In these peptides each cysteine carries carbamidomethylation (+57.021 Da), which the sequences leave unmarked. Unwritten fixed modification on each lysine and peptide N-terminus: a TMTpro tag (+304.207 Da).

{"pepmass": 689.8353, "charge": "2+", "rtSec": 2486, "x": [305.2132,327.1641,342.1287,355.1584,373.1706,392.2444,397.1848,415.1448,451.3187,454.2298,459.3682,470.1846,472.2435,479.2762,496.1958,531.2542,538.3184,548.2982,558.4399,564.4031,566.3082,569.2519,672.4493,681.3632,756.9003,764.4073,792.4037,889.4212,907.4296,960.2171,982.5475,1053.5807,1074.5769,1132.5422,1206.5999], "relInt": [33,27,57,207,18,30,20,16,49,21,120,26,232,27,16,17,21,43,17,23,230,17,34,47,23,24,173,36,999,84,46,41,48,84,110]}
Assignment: SSSPEDPGAEV (very high)
Molecular formula: C51[13C]7H92N12[15N]2O24 | Mass error: -1.7 ppm | Share of listed intensity explained: 74% | Bond coverage: 6 of 10 | Species: Homo sapiens | Order not fixed by the main ion series: P4-E5, P7-A9, E10-V11
Explained peaks:
m/z 472.2435: y5
m/z 392.2444: b1 +S
m/z 479.2762: b2 +S
m/z 566.3082: b3 +S
m/z 792.4037: b5 +PE
m/z 907.4296: b6 +D
m/z 1132.5422: b9 +PGA
m/z 454.2298: y5-H2O
m/z 569.2519: y6-H2O
m/z 548.2982: b3-H2O
m/z 889.4212: b6-H2O
m/z 538.3184: a3
m/z 764.4073: a5
m/z 342.1287: internal PED
m/z 355.1584: internal PGAE
m/z 305.2132: whole tag

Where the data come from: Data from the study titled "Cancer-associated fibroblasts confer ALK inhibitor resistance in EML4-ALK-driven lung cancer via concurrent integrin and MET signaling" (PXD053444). Biological source: Homo sapiens. Proteins were proteolysed with trypsin. Which instrument? Q Exactive.